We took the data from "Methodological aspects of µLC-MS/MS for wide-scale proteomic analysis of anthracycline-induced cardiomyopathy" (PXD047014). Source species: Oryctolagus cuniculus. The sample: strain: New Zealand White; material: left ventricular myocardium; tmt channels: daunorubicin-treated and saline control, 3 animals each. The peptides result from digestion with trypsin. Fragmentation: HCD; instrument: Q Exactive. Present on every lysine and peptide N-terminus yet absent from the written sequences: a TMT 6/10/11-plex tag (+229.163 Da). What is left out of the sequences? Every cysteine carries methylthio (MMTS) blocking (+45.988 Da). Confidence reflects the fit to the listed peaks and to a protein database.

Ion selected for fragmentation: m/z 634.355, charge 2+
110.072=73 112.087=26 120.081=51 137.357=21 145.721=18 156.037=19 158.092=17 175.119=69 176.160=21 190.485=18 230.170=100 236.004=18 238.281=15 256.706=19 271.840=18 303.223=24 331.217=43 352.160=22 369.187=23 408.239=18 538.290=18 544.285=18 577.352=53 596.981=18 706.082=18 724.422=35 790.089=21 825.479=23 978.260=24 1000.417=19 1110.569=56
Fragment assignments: y(1)+ +R (175.119), y(5)+ (544.285), b(1)+ +T (331.217), b(3)+ +FV (577.352), b(4)+ +F (724.422), b(5)+ +T (825.479), y(1)-NH3+ (158.092), y(3)-NH3+ (369.187), a(1)+ (303.223), immonium R-NH3 (112.087), immonium F (120.081), intact tag (230.170)
Match: TFVFTGPNR
Estimated confidence: 0.98
Could also be: none
PTMs: only the fixed ones
Chemical formula: C56[13C]4H91N14[15N]O15
Theoretical neutral mass: 1266.6924 Da
Intensity explained: 51%
Backbone bonds with an ion: 5 of 8
Protein: NADH dehydrogenase [ubiquinone] 1 alpha subcomplex subunit 9, mitochondrial (NDUFA9, G1TM60)
Protein positions: 262-270
Species: Oryctolagus cuniculus
Measured neutral mass: 1266.695 Da